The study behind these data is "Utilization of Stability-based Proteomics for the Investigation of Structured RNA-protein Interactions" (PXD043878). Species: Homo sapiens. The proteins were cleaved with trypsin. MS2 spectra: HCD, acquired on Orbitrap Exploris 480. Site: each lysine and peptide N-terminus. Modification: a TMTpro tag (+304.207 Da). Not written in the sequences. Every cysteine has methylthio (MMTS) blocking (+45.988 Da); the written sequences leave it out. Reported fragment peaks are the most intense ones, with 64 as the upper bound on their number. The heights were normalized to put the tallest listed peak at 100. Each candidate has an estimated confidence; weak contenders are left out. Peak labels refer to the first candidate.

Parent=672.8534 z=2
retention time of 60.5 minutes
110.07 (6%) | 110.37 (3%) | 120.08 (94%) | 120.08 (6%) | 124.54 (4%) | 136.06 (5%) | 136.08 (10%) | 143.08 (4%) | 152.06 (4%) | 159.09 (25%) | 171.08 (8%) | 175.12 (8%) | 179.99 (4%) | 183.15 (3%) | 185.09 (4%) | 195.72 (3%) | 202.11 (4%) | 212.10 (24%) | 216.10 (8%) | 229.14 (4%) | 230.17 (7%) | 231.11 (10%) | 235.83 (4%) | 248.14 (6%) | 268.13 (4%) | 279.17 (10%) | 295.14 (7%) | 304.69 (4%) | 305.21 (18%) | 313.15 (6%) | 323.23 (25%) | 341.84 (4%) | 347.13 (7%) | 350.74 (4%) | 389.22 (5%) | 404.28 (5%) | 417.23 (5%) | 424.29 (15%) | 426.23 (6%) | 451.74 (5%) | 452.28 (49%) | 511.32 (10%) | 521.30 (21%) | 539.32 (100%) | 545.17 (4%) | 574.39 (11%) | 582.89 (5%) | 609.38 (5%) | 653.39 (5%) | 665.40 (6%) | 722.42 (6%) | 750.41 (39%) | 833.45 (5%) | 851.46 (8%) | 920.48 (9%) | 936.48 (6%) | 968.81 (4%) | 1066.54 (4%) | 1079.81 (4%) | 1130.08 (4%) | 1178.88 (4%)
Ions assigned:
b2 539.32
Imm-F 120.08
b1 452.28
b4 750.41
internal PN 212.10
b2-H2O 521.30
cleaved tag 305.21
a1 424.29
y2 279.17
a2 511.32
b6-H2O 920.48
b5 851.46
internal NT 216.10
internal PNT-H2O 295.14
a4 722.42
internal PNT 313.15
y3-H2O 389.22
b5-H2O 833.45
b7 1066.54
internal SP 185.09
Match: FSPNTSQFL [almost certain]
Mods: only the fixed ones | Error: -9.2 ppm | Intensity explained: 63% | Backbone bonds with an ion: 5 of 8 | From protein: Mitotic checkpoint protein BUB3 (BUB3, O43684) | Protein positions: 22-30